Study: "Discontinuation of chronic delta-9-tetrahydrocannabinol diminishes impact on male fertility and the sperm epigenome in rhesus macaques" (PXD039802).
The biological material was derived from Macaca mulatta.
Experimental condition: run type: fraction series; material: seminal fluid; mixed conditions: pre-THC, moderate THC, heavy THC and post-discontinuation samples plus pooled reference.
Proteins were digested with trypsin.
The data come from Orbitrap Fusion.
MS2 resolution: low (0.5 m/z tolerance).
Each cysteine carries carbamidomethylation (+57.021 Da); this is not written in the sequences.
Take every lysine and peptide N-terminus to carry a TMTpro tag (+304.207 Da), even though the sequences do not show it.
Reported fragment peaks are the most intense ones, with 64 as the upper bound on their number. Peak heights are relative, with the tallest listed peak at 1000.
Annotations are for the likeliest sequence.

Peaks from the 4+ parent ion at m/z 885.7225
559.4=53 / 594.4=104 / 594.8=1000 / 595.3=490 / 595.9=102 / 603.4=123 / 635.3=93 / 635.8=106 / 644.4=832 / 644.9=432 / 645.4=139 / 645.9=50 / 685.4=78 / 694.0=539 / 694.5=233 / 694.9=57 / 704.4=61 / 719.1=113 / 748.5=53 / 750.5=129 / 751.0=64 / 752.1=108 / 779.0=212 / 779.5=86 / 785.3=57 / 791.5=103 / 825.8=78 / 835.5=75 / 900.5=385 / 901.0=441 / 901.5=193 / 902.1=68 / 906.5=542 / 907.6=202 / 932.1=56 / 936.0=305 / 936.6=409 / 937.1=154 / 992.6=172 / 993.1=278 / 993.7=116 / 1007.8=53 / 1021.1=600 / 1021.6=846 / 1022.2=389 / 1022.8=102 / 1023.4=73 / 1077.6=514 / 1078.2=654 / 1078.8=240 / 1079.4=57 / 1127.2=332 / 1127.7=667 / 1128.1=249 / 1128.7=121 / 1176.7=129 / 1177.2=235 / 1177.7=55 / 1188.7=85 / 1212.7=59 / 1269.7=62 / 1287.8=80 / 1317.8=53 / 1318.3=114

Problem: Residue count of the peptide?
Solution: 29 residues long.

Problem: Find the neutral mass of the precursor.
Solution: From (m/z − 1.00728) × 4 we get 3538.861 Da.

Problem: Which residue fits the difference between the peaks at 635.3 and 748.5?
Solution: The distance between the peaks is 113.2, which fits the residue mass of leucine or isoleucine (L/I), 113.1.

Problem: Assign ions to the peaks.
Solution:
635.3,y5
748.5,y6 +L
900.5,y14^2+
936.0,y15^2+ +A
992.6,y16^2+ +L
1021.1,y17^2+ +G
1077.6,y18^2+ +I
1127.2,y19^2+ +V
752.1,y19^3+
1176.7,y20^2+ +V
1317.8,y23^2+ +PNA
603.4,b3 +GIQ
704.4,b4 +T
791.5,b5 +S
906.5,b6 +D
1188.7,b9 +PNA
1287.8,b10 +V
835.5,b14^2+
719.1,y11^2+ or y18^3+
907.6,b6 isotope

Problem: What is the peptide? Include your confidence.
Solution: GIQTSDPNAVVIGLAPEHFHYQILNQAFR
Certainty: 99%

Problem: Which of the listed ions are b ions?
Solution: b3, b4, b5, b6, b9, b10 and b14.

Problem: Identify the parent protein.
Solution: Haloacid dehalogenase-like hydrolase domain-containing protein 2 (HDHD2, H9EV26), residues 104 to 132.

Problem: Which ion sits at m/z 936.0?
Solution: Peak at m/z 936.0, assigned y15^2+: the last 15 residues (APEHFHYQILNQAFR), charge 2+.